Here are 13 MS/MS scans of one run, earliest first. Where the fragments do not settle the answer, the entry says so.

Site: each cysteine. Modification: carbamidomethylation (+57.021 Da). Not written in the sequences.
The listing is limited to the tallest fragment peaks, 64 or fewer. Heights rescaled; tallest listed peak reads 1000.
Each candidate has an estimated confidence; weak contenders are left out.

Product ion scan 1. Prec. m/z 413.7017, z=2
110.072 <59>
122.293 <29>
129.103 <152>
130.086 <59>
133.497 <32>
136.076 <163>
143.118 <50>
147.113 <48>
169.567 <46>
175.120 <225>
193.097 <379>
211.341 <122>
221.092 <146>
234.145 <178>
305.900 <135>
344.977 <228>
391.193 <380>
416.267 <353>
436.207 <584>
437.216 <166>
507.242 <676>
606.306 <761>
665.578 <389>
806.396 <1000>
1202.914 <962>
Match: GYVASDSK
Estimated probability: 99%
Fragment ions: 129.10 [y(1)-H2O], 130.09 [y(1)-NH3], 136.08 [immonium Y], 147.11 [y(1)], 193.10 [a(2)], 221.09 [b(2)], 234.15 [y(2)], 436.21 [y(4)], 507.24 [y(5)], 606.31 [y(6)]

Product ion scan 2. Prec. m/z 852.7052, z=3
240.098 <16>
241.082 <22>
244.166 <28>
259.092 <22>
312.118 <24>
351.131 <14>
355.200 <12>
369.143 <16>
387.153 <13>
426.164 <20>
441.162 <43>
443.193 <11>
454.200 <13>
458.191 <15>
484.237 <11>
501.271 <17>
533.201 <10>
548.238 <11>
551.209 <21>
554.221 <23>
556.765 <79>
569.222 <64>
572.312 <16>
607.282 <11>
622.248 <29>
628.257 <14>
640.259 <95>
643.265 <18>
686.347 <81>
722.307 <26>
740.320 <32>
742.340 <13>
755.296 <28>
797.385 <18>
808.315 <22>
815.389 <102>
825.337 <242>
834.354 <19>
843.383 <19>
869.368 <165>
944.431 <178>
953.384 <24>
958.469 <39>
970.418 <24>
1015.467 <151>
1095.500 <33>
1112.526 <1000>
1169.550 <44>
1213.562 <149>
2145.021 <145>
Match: [-17.0265]-QAEEQANASQSSETPAEENAQEPK
Estimated probability: 99%
Fragment ions: 241.08 [int. EE-H2O], 244.17 [y(2)], 259.09 [int. EE], 312.12 [b(3)], 355.20 [y(3)-H2O], 369.14 [int. EEQ-H2O], 387.15 [int. EEQ], 441.16 [b(4)], 458.19 [int. AEEQ], 484.24 [y(4)-NH3], 501.27 [y(4)], 551.21 [b(5)-H2O], 556.77 [y(10)^2], 569.22 [b(5)], 607.28 [y(11)^2], 622.25 [b(6)-H2O], 640.26 [b(6)], 686.35 [y(6)], 797.39 [y(7)-H2O], 808.32 [b(8)-NH3], 815.39 [y(7)], 825.34 [b(8)], 944.43 [y(8)], 1015.47 [y(9)], 1095.50 [y(10)-NH3], 1112.53 [y(10)], 1213.56 [y(11)]

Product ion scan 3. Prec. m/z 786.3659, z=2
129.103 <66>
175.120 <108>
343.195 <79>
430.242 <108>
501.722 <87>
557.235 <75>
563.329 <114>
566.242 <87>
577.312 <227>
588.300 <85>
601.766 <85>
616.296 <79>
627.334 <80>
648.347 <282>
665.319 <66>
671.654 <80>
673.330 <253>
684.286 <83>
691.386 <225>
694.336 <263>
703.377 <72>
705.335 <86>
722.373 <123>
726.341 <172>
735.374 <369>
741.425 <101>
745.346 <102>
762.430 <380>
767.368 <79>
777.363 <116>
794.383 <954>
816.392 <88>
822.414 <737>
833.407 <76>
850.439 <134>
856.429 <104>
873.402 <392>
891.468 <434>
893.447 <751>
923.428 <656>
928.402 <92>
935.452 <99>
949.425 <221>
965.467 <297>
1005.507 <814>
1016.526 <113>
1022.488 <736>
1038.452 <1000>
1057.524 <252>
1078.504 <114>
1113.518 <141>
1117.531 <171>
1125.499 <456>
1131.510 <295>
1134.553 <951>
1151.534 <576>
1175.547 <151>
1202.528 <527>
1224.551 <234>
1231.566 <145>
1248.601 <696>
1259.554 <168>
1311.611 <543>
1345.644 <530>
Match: YPSVCDQAAYLER
Estimated probability: 90%
Fragment ions: 175.12 [y(1)], 722.37 [y(6)], 777.36 [parent-H2O^2], 833.41 [y(7)-NH3], 850.44 [y(7)], 965.47 [y(8)], 1125.50 [y(9)], 1224.55 [y(10)], 1311.61 [y(11)]
Likely also present: AGEEKTQEEEAMEASSAFSAPR, 3+, precursor 785.69. Ions: 430.24 [y(4)], 577.31 [y(5)], 616.30 [b(6)], 648.35 [y(6)], 735.37 [y(7)], 822.41 [y(8)], 893.45 [y(9)], 1022.49 [y(10)]

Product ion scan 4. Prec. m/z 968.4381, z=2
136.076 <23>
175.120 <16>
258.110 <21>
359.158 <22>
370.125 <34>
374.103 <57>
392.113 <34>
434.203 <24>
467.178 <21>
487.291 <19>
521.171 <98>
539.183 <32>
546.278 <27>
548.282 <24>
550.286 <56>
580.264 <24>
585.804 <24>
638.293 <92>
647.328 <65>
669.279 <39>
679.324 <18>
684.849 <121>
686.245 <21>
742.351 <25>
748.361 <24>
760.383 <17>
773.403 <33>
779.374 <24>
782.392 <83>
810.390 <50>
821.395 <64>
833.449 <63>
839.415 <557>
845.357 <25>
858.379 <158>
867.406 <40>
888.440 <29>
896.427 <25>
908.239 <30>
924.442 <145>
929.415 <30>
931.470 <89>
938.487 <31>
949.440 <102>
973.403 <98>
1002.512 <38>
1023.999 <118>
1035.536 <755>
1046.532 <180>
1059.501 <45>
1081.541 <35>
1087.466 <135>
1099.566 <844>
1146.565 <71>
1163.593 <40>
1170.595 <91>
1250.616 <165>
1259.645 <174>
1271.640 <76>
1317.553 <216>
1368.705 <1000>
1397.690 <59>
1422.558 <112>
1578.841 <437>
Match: [+42.0106]-M[+15.9949]DSFFSQPVPGHGSTQR
Estimated probability: 99%
Fragment ions: 175.12 [y(1)], 374.10 [b(3)-H2O], 392.11 [b(3)], 521.17 [b(4)-H2O], 539.18 [b(4)], 548.28 [y(5)], 686.25 [b(5)], 742.35 [y(7)], 821.40 [y(8)-H2O], 839.42 [y(8)], 938.49 [y(9)], 1035.54 [y(10)], 1146.57 [y(11)-NH3], 1163.59 [y(11)], 1250.62 [y(12)], 1397.69 [y(13)]

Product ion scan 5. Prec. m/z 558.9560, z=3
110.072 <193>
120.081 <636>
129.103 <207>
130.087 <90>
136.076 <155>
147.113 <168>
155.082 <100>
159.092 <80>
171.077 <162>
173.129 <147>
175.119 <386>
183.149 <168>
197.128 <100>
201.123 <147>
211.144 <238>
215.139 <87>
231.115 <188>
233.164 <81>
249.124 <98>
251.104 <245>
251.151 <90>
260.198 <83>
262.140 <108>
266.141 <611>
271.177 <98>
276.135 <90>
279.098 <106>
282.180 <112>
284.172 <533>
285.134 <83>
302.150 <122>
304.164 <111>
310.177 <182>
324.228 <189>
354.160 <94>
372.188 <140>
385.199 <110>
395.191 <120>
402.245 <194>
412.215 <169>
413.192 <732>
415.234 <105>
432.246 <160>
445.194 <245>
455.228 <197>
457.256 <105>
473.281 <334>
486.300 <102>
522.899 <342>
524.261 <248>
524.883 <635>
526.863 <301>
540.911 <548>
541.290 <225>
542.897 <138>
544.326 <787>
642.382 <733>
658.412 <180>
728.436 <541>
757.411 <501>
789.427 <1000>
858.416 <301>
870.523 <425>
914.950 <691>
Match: DYDPSVQAAALAAAVGR
Estimated probability: 90%
Fragment ions: 136.08 [immonium Y], 175.12 [y(1)], 251.10 [a(2)], 279.10 [b(2)], 402.25 [y(4)], 473.28 [y(5)], 544.33 [y(6)], 728.44 [y(8)], 870.52 [y(10)]

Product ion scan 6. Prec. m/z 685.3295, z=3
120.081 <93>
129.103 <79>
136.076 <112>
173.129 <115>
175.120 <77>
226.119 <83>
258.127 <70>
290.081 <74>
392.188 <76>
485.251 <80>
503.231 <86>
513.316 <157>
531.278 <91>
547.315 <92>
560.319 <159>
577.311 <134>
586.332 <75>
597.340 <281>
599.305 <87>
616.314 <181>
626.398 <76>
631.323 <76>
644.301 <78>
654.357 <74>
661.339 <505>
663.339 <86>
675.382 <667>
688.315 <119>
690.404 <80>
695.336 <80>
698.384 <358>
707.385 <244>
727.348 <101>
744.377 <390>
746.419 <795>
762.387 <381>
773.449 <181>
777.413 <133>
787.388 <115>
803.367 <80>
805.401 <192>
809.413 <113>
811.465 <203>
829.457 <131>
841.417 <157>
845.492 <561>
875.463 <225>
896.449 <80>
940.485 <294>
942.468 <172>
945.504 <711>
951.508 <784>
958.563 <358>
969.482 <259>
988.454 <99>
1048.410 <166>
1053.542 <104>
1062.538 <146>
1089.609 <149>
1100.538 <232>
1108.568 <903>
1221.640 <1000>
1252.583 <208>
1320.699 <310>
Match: GAGAGGMNFDTSLITPEM[+15.9949]LR
Estimated probability: 60%
Fragment ions: 120.08 [immonium F], 175.12 [y(1)], 644.30 [y(5)-NH3], 661.34 [y(5)], 698.38 [y(6)-CH4SO], 744.38 [y(6)-H2O], 762.39 [y(6)], 811.47 [y(7)-CH4SO], 875.46 [y(7)], 1048.41 [b(12)-H2O]

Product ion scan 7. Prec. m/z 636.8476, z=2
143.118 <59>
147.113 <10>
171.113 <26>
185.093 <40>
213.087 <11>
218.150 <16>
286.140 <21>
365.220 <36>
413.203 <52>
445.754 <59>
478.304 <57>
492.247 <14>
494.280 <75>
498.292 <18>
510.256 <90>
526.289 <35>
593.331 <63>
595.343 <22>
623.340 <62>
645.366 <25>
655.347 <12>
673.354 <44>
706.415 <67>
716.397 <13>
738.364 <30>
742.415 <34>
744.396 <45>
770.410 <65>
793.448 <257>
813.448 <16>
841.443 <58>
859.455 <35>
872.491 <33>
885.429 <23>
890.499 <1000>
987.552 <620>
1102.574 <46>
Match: GIDPPSLDLFAK
Estimated probability: 99%
Fragment ions: 143.12 [a(2)], 147.11 [y(1)], 171.11 [b(2)], 185.09 [int. PS], 213.09 [int. DP], 218.15 [y(2)], 286.14 [b(3)], 365.22 [y(3)], 413.20 [int. PSLD], 445.75 [y(8)^2], 478.30 [y(4)], 494.28 [y(9)^2], 510.26 [int. PPSLD], 526.29 [int. PSLDL], 593.33 [y(5)], 623.34 [int. PPSLDL], 673.35 [int. PSLDLF], 706.42 [y(6)], 793.45 [y(7)], 872.49 [y(8)-H2O], 890.50 [y(8)], 987.55 [y(9)], 1102.57 [y(10)]

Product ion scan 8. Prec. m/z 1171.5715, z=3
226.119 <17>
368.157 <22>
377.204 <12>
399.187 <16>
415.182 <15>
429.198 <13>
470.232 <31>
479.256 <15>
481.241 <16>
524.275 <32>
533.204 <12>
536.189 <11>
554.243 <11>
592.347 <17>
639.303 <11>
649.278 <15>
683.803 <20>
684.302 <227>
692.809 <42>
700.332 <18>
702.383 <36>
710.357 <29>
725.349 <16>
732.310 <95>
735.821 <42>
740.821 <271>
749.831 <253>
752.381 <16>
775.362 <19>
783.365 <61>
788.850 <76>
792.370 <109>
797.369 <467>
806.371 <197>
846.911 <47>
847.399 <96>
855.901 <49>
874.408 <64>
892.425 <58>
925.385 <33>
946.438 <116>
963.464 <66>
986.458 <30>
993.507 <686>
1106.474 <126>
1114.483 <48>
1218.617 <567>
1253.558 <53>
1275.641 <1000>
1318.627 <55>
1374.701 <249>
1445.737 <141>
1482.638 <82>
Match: QQQLEGHAACFNNIVIDEAVGPQPVICFTEK
Estimated probability: 90%
Fragment ions: 226.12 [int. PQ], 368.16 [b(3)-NH3], 377.20 [y(3)], 415.18 [int. DEAV], 429.20 [int. IDEA], 481.24 [b(4)-NH3], 524.28 [y(4)], 536.19 [int. CFNN], 683.80 [b(12)-H2O^2], 684.30 [y(5)], 692.81 [b(12)^2], 740.82 [b(13)-H2O^2], 749.83 [b(13)^2], 797.37 [b(14)-H2O^2], 806.37 [b(14)^2], 847.40 [b(15)-NH3^2], 855.90 [b(15)^2], 874.41 [b(8)-H2O], 892.43 [b(8)], 946.44 [b(9)-NH3], 963.46 [b(9)], 993.51 [y(8)], 1106.47 [b(10)-NH3], 1218.62 [y(10)], 1275.64 [y(11)], 1374.70 [y(12)], 1445.74 [y(13)]

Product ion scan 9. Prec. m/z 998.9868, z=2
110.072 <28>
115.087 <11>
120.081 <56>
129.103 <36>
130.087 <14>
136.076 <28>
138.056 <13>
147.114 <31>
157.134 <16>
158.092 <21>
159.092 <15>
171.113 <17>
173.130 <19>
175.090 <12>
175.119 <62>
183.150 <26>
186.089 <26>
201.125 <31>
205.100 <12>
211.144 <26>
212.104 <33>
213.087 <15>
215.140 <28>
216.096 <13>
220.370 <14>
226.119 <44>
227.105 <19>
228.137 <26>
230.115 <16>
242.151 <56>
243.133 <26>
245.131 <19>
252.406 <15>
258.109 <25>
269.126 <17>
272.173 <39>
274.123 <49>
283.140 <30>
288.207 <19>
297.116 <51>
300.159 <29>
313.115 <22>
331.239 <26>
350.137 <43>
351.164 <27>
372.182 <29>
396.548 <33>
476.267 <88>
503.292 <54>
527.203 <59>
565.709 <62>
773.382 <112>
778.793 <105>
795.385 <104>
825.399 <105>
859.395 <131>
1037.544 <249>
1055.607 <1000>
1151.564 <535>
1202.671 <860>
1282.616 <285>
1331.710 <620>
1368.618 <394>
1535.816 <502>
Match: GM[+15.9949]QEGFEFGPGGVLVGLMR
Estimated probability: 90%
Fragment ions: 120.08 [immonium F], 158.09 [y(1)-NH3], 171.11 [int. GL], 175.12 [y(1)], 205.10 [int. GF], 212.10 [int. GPG], 230.12 [int. QE-CO], 245.13 [int. LM], 258.11 [int. QE], 269.13 [b(3)-CH4SO], 476.27 [y(4)], 1055.61 [y(11)], 1202.67 [y(12)], 1331.71 [y(13)], 1535.82 [y(15)]

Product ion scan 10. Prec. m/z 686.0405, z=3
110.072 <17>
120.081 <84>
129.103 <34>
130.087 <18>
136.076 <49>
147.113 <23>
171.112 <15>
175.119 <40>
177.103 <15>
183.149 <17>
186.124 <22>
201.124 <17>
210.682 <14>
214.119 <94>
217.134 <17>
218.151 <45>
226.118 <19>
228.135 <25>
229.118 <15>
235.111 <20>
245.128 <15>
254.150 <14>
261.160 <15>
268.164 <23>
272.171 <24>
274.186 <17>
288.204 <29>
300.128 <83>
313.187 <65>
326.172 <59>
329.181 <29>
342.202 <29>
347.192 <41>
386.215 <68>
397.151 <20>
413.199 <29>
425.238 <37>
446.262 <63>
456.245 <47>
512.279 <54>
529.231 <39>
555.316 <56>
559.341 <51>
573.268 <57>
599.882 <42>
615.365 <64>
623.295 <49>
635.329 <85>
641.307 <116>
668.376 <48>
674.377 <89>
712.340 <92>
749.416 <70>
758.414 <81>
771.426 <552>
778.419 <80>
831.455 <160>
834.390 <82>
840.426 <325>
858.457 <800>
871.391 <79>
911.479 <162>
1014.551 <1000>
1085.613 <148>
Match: VNVIEMATALGVSPDIVEAK
Estimated probability: 99%
Fragment ions: 129.10 [y(1)-H2O], 130.09 [y(1)-NH3], 147.11 [y(1)], 171.11 [int. LG], 186.12 [a(2)], 201.12 [y(2)-NH3], 214.12 [b(2)], 218.15 [y(2)], 229.12 [int. DI], 313.19 [b(3)], 326.17 [int. PDI], 329.18 [y(3)-H2O], 342.20 [int. VIE], 347.19 [y(3)], 386.22 [y(7)^2], 425.24 [int. PDIV], 446.26 [y(4)], 456.25 [int. NVIE], 555.32 [b(5)], 559.34 [y(5)], 674.38 [y(6)], 771.43 [y(7)], 840.43 [b(8)-H2O], 858.46 [y(8)], 911.48 [b(9)-H2O], 1014.55 [y(10)]

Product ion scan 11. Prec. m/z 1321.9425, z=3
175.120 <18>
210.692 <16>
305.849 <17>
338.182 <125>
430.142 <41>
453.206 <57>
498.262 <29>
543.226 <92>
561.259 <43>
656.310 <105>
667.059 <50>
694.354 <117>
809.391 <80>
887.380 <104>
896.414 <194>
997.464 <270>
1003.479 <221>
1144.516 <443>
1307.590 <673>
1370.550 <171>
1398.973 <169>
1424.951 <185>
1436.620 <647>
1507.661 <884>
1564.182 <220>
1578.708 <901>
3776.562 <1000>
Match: QM[+15.9949]GNILM[+15.9949]TYGEPLTTEEFNALAAEYFTSDQIDYR
Estimated probability: 90%
Fragment ions: 175.12 [y(1)], 338.18 [y(2)], 430.14 [b(4)-NH3], 453.21 [y(3)], 543.23 [b(5)-NH3], 656.31 [b(6)-NH3], 694.35 [y(5)], 809.39 [y(6)], 896.41 [y(7)], 997.46 [y(8)], 1003.48 [y(17)-H2O^2], 1144.52 [y(9)], 1307.59 [y(10)], 1436.62 [y(11)], 1507.66 [y(12)], 1564.18 [y(27)-NH3^2], 1578.71 [y(13)]

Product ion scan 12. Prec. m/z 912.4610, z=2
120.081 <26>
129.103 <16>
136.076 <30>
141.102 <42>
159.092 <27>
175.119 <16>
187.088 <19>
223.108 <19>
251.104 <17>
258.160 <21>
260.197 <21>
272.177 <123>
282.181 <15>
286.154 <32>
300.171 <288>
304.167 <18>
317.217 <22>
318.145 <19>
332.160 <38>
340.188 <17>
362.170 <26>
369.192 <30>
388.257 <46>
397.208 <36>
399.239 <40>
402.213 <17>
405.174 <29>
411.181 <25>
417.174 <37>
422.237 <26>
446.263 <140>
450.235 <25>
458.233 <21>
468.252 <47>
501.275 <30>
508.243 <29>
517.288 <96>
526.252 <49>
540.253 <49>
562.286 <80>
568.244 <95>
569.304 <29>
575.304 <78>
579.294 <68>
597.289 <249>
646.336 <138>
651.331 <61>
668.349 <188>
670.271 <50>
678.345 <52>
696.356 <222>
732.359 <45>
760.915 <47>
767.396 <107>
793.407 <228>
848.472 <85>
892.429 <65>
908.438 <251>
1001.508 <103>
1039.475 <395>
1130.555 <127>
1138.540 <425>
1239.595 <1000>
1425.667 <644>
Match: IWVWTVMDFAEGELK
Estimated probability: 99%
Fragment ions: 120.08 [immonium F], 129.10 [y(1)-H2O], 159.09 [immonium W], 258.16 [int. WV-CO], 260.20 [y(2)], 272.18 [a(2)], 286.15 [int. WV], 300.17 [b(2)], 397.21 [y(7)^2], 399.24 [b(3)], 446.26 [y(4)], 575.30 [y(5)], 646.34 [y(6)], 668.35 [b(5)-H2O], 793.41 [y(7)], 908.44 [y(8)], 1039.48 [y(9)], 1138.54 [y(10)], 1239.60 [y(11)], 1425.67 [y(12)]

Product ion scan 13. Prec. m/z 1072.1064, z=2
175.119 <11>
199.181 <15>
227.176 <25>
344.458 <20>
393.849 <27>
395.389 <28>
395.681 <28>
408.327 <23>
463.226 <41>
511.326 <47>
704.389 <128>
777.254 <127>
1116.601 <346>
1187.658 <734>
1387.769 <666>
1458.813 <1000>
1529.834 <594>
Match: LLASTQAATVAEALVSLLSER
Estimated probability: 90%
Fragment ions: 175.12 [y(1)], 199.18 [a(2)], 227.18 [b(2)], 704.39 [y(6)], 1187.66 [y(11)], 1387.77 [y(13)], 1458.81 [y(14)], 1529.83 [y(15)]

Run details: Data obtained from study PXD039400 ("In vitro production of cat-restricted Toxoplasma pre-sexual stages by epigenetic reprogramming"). Species listed for the study: Homo sapiens and Toxoplasma gondii RH. Proteins were digested with trypsin. Data were collected on Q Exactive HF.